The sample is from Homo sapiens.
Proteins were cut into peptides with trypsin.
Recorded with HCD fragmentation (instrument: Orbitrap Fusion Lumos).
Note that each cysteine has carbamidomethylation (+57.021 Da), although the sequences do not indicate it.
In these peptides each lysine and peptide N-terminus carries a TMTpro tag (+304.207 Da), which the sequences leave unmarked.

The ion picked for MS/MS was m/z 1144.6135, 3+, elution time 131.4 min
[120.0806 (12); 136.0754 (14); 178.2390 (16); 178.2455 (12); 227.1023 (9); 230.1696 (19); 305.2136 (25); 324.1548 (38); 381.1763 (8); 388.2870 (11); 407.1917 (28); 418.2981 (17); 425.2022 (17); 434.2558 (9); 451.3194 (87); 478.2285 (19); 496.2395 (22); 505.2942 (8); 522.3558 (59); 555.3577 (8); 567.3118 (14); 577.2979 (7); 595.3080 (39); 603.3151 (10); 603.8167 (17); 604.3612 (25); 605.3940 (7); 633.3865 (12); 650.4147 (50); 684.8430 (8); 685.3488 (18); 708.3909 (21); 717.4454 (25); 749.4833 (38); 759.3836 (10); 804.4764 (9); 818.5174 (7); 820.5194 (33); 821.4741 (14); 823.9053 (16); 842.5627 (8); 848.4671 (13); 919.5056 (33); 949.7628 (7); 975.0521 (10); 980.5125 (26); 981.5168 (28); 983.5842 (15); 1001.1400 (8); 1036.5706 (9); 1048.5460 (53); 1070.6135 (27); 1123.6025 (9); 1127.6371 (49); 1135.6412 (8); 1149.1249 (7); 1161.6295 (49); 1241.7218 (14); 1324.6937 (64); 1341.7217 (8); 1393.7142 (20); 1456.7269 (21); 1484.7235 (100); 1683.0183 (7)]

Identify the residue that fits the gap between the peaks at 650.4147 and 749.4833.
The gap equals 99.0686 and corresponds to valine (V), which has a residue mass of 99.0684.

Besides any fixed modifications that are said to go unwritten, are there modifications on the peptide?
Negative.

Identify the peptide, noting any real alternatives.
{"EGILSDEIYCPPETAVLLGSYAVQAK": "99%"}

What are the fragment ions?
m/z 136.0754: imm(Y)
m/z 227.1023: internal PE
m/z 305.2136: cleaved tag
m/z 324.1548: internal PPE
m/z 425.2022: internal PPET
m/z 434.2558: b1
m/z 451.3194: y1
m/z 496.2395: internal PPETA
m/z 522.3558: y2
m/z 595.3080: internal PPETAV
m/z 604.3612: b3
m/z 633.3865: y3-NH3
m/z 650.4147: y3
m/z 717.4454: b4
m/z 749.4833: y4
m/z 804.4764: b5
m/z 820.5194: y5
m/z 919.5056: b6
m/z 983.5842: y6
m/z 1048.5460: b7
m/z 1070.6135: y7
m/z 1127.6371: y8
m/z 1161.6295: b8
m/z 1324.6937: b9
m/z 1456.7269: a10
m/z 1484.7235: b10

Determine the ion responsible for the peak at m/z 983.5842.
The ion observed at m/z 983.5842 is y6. It represents the last 6 residues (YAVQAK), charge 1+.

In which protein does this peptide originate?
Ezrin (EZR, P15311), residues 108 to 133.

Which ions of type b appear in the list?
b1, b3, b4, b5, b6, b7, b8, b9 and b10.

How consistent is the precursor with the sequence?
Theoretical m/z 1144.6136; mass error -0.1 ppm.